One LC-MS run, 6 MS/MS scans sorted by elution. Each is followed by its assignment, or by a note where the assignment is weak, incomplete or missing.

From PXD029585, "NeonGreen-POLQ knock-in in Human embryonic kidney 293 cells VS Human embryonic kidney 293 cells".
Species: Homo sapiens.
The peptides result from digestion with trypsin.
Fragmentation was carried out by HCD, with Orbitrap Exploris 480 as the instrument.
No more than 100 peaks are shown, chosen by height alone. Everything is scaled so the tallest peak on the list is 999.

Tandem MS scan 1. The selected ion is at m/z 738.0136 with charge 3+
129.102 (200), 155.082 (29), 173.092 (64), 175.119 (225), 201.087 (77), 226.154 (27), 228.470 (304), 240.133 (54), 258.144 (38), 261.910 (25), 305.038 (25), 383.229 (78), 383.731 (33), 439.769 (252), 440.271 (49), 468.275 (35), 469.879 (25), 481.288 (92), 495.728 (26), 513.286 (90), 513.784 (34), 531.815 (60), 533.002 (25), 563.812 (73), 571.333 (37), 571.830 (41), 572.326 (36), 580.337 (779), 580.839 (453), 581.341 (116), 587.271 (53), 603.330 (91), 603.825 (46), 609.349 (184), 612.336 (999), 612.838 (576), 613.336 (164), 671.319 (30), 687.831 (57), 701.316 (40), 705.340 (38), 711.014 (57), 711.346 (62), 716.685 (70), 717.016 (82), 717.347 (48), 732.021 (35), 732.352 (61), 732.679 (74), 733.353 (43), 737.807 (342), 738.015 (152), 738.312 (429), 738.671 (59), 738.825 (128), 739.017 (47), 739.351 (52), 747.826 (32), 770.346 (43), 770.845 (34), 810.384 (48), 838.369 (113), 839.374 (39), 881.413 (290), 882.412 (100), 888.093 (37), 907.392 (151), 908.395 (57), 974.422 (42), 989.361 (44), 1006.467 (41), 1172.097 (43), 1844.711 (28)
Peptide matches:
* AEEKENHC[Trioxidation]PTM[Oxidation]LRPLSHR	fairly high, 90%
Ions assigned: {"173.092": "a2", "175.119": "y1", "201.087": "b2", "240.133": "EK-H2O internal", "258.144": "EK internal", "383.229": "y6++", "383.731": "y6++ 13C", "439.769": "y7++", "440.271": "y7++ 13C", "481.288": "y8-CH4SO++", "513.286": "y8++", "513.784": "y8++ 13C", "531.815": "y9-CH4SO++", "563.812": "y9++", "580.337": "y10-CH4SO++", "580.839": "y10-CH4SO++ 13C", "581.341": "y10-CH4SO++ 13C2", "587.271": "b5", "603.330": "y10-H2O++", "609.349": "y5", "612.336": "y10++", "612.838": "y10++ 13C", "613.336": "y10++ 13C2", "671.319": "y16+++", "687.831": "y11++", "701.316": "b6", "732.021": "precursor-H2O+++", "732.352": "precursor-H2O+++ 13C", "738.015": "precursor+++", "838.369": "b7", "839.374": "b7 13C", "989.361": "b8", "1006.467": "y16++"}

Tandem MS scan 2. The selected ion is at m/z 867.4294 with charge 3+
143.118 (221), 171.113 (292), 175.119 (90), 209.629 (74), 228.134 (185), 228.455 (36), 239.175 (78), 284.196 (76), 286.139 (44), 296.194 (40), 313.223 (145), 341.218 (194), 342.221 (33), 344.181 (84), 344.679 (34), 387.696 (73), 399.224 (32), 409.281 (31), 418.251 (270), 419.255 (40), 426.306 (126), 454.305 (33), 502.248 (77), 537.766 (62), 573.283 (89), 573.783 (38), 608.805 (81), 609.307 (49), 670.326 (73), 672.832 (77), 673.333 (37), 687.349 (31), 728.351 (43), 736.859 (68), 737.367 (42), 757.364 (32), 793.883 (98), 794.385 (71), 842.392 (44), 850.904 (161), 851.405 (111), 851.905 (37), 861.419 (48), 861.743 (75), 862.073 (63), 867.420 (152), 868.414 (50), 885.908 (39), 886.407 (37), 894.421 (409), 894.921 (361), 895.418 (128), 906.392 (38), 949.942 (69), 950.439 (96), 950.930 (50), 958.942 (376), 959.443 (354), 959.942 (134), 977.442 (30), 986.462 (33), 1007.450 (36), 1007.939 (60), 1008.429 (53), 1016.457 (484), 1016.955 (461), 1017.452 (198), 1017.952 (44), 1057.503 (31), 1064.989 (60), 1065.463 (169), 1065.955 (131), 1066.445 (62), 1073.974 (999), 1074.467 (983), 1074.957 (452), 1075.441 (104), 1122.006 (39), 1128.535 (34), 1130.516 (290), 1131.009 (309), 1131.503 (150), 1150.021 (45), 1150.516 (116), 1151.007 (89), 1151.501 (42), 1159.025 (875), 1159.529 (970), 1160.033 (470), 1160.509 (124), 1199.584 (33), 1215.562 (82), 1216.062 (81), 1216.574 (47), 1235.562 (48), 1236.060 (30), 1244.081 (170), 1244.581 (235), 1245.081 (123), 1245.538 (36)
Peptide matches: no confident match

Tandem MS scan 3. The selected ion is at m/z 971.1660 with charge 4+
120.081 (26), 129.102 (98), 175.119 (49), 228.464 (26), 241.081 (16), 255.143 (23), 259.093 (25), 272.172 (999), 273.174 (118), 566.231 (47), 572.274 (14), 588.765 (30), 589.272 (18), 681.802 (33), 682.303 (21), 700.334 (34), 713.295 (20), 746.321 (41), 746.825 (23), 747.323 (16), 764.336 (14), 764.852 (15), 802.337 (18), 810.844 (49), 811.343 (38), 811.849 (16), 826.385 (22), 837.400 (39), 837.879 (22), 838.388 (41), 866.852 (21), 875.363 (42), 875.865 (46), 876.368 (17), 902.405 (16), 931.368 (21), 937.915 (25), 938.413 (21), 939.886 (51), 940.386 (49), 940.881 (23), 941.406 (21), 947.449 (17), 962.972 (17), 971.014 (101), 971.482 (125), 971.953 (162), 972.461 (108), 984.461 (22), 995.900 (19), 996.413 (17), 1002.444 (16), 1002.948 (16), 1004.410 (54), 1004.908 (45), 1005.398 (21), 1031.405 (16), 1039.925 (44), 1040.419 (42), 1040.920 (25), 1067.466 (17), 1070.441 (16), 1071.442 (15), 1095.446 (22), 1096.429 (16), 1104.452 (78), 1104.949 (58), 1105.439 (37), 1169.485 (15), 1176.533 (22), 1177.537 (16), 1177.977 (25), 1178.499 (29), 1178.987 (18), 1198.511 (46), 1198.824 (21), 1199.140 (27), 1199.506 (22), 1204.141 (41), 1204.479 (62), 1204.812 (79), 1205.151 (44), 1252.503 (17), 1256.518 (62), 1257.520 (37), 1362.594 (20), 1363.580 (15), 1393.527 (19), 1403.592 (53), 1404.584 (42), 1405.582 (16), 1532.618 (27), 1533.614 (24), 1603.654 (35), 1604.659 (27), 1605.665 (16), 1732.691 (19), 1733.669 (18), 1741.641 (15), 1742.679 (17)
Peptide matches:
* KSSVMRENEN[Deamidated]GEEEEEEAEFGEEDLFHQQGDPR	fairly high, 85%
* KSSVMREN[Deamidated]ENGEEEEEEAEFGEEDLFHQQGDPR	very low, 10%
Ions assigned under the best match: {"120.081": "imm. F", "175.119": "y1", "241.081": "EE-H2O internal", "255.143": "y2-NH3", "259.093": "EE internal", "272.172": "y2", "273.174": "y2 13C", "572.274": "y5", "588.765": "b10++", "589.272": "b10++ 13C", "681.802": "b12++", "682.303": "b12++ 13C", "700.334": "y6", "746.321": "b13++", "746.825": "b13++ 13C", "747.323": "b13++ 13C2", "764.336": "y13++", "802.337": "b14-NH3++", "810.844": "b14++", "811.343": "b14++ 13C", "811.849": "b14++ 13C2", "837.400": "y7", "837.879": "y14++", "838.388": "y14++ 13C", "866.852": "b15-NH3++", "875.363": "b15++", "875.865": "b15++ 13C", "876.368": "b15++ 13C2", "902.405": "y15++", "931.368": "b16-NH3++", "937.915": "y16++", "938.413": "y16++ 13C", "939.886": "b16++", "940.386": "b16++ 13C", "940.881": "b16++ 13C2", "984.461": "y8", "995.900": "b17-NH3++", "1002.444": "y17++", "1002.948": "y17++ 13C", "1004.410": "b17++", "1004.908": "b17++ 13C", "1039.925": "b18++", "1040.419": "b18++ 13C", "1040.920": "b18++ 13C2", "1095.446": "b19-H2O++", "1104.452": "b19++", "1104.949": "b19++ 13C", "1169.485": "b20-NH3++", "1176.533": "b10", "1177.537": "b10 13C", "1177.977": "b20++", "1204.141": "b31+++", "1204.479": "b31+++ 13C", "1204.812": "b31+++ 13C2", "1205.151": "b31+++ 13C3", "1362.594": "b12", "1532.618": "y26++", "1603.654": "b14-NH3", "1604.659": "b14-NH3 13C", "1605.665": "b14-NH3 13C2", "1732.691": "b15-NH3"}

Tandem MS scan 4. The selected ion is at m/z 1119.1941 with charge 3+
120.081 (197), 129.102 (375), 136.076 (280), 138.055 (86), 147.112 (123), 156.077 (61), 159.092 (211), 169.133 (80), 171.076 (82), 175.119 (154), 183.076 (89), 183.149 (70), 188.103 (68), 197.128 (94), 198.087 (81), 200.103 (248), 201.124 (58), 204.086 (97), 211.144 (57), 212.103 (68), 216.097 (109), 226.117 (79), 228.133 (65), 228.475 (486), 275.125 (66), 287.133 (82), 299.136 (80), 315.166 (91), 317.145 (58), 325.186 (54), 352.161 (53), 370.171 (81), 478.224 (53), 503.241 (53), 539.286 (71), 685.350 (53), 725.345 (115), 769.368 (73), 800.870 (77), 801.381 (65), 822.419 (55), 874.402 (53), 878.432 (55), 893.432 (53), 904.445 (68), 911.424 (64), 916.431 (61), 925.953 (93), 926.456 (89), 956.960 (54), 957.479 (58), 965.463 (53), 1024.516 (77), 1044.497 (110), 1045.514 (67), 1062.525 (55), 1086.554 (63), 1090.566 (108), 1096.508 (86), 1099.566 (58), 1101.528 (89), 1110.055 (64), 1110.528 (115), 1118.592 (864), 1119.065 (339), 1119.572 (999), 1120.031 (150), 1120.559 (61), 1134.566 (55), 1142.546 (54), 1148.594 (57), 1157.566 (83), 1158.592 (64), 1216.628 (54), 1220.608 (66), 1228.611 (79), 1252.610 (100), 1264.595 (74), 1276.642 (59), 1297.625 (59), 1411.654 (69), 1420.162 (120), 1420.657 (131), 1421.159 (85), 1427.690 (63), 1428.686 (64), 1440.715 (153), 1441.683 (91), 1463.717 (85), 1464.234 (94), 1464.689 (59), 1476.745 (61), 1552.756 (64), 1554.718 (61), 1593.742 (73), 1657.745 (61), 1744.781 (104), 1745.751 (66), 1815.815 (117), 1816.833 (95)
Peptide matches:
* AQSTQPVVQDADWLASCNPDALFQEDSYKK with an M+1 precursor	fairly high, 90%
Ions assigned: {"120.081": "imm. F", "129.102": "y1-H2O", "136.076": "imm. Y", "147.112": "y1", "159.092": "imm. W", "183.076": "b2-NH3", "200.103": "b2", "287.133": "b3", "299.136": "QST-H2O internal", "317.145": "QST internal", "325.186": "QPV internal", "370.171": "b4-H2O", "769.368": "y6", "1044.497": "y8", "1157.566": "y9", "1228.611": "y10", "1411.654": "y25-NH3++", "1420.162": "y25++", "1420.657": "y25++ 13C", "1421.159": "y25++ 13C2", "1593.742": "b15-NH3", "1657.745": "y14", "1744.781": "y15", "1815.815": "y16", "1816.833": "y16 13C"}

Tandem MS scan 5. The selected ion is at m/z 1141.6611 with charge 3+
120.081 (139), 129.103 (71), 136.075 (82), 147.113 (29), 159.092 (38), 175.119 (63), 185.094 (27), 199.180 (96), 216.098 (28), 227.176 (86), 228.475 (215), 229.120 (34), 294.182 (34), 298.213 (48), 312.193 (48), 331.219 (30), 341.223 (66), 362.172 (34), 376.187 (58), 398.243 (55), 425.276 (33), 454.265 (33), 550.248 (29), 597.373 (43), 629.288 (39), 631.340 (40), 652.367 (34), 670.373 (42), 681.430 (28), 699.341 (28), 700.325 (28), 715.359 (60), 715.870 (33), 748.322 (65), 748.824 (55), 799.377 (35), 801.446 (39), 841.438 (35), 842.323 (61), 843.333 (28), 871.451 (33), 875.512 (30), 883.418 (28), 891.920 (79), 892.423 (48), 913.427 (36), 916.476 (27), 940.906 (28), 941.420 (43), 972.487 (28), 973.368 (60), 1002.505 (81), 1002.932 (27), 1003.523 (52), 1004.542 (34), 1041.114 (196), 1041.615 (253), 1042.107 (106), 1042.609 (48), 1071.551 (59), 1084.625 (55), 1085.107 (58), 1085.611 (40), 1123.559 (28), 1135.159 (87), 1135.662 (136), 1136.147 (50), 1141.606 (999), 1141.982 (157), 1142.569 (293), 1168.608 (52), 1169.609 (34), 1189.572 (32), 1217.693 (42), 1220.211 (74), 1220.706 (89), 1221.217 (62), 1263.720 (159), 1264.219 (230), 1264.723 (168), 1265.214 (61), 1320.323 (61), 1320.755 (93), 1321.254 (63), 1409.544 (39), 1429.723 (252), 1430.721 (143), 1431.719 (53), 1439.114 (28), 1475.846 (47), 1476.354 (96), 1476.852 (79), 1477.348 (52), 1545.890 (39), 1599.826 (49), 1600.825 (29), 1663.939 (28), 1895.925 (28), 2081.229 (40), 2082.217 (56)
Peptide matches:
* LIASSPTLISGITSPPLLDSIKTIQGHGLLGPPK with an M+1 precursor	high, 99%
Ions assigned: {"129.103": "y1-H2O", "147.113": "y1", "199.180": "a2", "227.176": "b2", "294.182": "PTL-H2O internal", "298.213": "b3", "312.193": "PTL internal", "341.223": "y3", "398.243": "y4", "425.276": "PTLI internal", "454.265": "b5-H2O", "652.367": "b7-H2O", "670.373": "b7", "681.430": "y7", "801.446": "y8-NH3", "875.512": "y9", "1041.114": "y20++", "1041.615": "y20++ 13C", "1084.625": "y21++", "1135.159": "y22++", "1135.662": "precursor-NH3+++", "1217.693": "y12", "1220.211": "y24++", "1220.706": "y24++ 13C", "1221.217": "y24++ 13C2", "1263.720": "y25++", "1264.219": "y25++ 13C", "1264.723": "y25++ 13C2", "1475.846": "y29++", "1476.354": "y29++ 13C", "1476.852": "y29++ 13C2", "1477.348": "y29++ 13C3", "1545.890": "y15", "2081.229": "y20", "2082.217": "y20 13C"}

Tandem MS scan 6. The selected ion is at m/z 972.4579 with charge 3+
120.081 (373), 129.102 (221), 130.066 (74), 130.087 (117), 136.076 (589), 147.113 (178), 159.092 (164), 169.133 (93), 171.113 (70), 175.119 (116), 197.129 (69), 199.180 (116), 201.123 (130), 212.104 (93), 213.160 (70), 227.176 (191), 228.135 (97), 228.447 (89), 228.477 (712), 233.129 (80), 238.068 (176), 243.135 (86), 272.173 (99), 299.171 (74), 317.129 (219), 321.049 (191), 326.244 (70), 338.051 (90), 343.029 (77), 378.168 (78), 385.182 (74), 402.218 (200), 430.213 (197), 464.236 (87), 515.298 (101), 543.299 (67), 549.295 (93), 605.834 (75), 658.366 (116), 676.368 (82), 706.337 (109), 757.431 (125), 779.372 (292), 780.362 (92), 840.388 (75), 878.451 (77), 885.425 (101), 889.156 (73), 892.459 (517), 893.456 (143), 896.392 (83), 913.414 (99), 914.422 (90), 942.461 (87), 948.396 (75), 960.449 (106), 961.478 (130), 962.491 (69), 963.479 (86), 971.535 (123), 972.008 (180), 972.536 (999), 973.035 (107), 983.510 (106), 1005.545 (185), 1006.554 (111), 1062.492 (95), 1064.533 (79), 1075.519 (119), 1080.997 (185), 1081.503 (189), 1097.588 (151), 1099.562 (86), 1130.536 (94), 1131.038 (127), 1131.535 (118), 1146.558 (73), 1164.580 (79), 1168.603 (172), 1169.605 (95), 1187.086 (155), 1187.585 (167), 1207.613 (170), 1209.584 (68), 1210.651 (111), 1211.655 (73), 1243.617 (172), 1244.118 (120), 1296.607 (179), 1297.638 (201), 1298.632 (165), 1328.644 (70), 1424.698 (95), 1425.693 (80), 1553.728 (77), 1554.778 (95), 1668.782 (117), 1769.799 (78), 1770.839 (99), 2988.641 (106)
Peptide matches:
* TSSFTFQNPYSDEIEYIICTNTNVK with an M+1 precursor	fairly high, 90%
Ions assigned: {"120.081": "imm. F", "129.102": "y1-H2O", "130.087": "y1-NH3", "136.076": "imm. Y", "147.113": "y1", "676.368": "y6", "779.372": "y7", "892.459": "y8", "893.456": "y8 13C", "896.392": "b8-NH3", "913.414": "b8", "914.422": "b8 13C", "1005.545": "y9", "1006.554": "y9 13C", "1168.603": "y10", "1169.605": "y10 13C", "1297.638": "y11", "1298.632": "y11 13C"}